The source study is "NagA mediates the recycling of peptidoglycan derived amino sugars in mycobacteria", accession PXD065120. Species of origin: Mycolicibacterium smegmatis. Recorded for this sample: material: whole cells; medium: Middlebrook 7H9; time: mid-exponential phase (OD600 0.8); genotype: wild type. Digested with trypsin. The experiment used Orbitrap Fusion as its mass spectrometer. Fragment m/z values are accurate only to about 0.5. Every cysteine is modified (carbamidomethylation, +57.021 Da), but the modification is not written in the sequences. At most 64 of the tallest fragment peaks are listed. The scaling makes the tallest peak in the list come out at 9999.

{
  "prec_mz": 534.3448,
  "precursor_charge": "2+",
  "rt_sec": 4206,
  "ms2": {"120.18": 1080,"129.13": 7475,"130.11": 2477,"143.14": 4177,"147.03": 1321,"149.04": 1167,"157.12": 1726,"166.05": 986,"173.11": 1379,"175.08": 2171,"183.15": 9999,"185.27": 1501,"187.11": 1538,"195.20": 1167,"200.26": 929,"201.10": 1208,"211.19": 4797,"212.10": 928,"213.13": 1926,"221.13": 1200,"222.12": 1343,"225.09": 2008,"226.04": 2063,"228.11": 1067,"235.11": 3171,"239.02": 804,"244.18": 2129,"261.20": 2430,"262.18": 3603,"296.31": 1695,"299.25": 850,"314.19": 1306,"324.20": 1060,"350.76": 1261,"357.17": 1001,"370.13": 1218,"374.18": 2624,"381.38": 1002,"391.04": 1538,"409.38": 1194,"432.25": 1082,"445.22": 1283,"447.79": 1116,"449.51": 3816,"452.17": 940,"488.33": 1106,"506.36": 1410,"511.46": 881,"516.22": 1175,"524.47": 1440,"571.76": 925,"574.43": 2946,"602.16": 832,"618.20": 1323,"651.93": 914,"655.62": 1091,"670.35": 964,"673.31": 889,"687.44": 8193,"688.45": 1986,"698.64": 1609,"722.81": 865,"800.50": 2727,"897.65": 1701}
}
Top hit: GIPIITVINK - confident
Monoisotopic mass: 1066.6750 Da
Precursor error: +0.0 ppm
Intensity explained: 34%
Bonds covered: 7 of 9
From protein: Peptide chain release factor 3 (prfC, I7F834)
Precursor neutral mass: 1066.675 Da
Order not fixed by the main ion series: G1-I2, T6-V7
Peak assignments:
- 129.13: y1-H2O
- 143.14: a2
- 147.03: y1
- 244.18: y2-NH3
- 261.20: y2
- 374.18: y3
- 381.38: b4
- 449.51: y8^2
- 574.43: y5
- 687.44: y6
- 688.45: y6 isotope
- 800.50: y7
- 897.65: y8